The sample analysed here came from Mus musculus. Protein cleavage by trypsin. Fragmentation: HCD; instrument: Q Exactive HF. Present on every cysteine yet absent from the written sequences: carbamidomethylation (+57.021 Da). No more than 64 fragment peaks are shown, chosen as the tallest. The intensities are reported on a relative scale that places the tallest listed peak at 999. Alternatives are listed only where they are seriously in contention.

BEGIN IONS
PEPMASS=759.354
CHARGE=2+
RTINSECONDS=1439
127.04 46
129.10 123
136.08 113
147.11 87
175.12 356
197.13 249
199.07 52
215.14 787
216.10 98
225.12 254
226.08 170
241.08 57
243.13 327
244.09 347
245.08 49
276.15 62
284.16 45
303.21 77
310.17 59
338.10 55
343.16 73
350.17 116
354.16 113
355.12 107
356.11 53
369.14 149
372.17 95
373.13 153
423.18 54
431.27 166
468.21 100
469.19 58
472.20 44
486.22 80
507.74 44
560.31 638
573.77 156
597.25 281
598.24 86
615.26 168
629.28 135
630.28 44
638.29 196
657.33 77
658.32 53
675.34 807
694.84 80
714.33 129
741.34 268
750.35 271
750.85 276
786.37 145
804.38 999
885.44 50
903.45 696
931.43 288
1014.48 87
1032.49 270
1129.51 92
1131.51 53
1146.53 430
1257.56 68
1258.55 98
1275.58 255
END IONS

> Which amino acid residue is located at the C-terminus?
Arginine, written R.

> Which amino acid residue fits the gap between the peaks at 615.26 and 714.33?
The gap is 99.07, which matches valine (V), residue mass 99.07.

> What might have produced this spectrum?
ELENEVEN[Deamidated]EQKR - firm, 99%

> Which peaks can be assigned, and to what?
y1 (175.12), a2 (215.14), internal-EN-CO (216.10), b2-H2O (225.12), internal-EN-H2O (226.08), b2 (243.13), internal-EN (244.09), internal-EN[Deamidated] (245.08), y2 (303.21), internal-NEV (343.16), b3-H2O (354.16), internal-ENE-H2O (355.12), b3 (372.17), internal-ENE (373.13), y3 (431.27), b4-H2O (468.21), b4-NH3 (469.19), internal-ENEV (472.20), b4 (486.22), y8-H2O^2+ (507.74), y4 (560.31), y9^2+ (573.77), b5-H2O (597.25), b5 (615.26), y10-H2O^2+ (629.28), y10^2+ (638.29), y5-H2O (657.33), y5-NH3 (658.32), y5 (675.34), y11^2+ (694.84), b6 (714.33), parent-H2O^2+ (750.35), parent-H2O^2+ iso1 (750.85), y6-H2O (786.37), y6 (804.38), y7-H2O (885.44), y7 (903.45), y8-H2O (1014.48), y8 (1032.49), y9-NH3 (1129.51), y9 (1146.53), y10-H2O (1257.56), y10-NH3 (1258.55), y10 (1275.58)

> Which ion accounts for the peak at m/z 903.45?
mz=903.45; ion=y7; description=the last 7 residues (VENEQKR), charge 1+

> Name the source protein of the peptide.
Myosin-4 (Myh4, Q5SX39), residues 1825 to 1836 (shared; other genes: 1).

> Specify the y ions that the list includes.
y1, y2, y3, y4, y5, y6, y7, y8, y9, y10 and y11.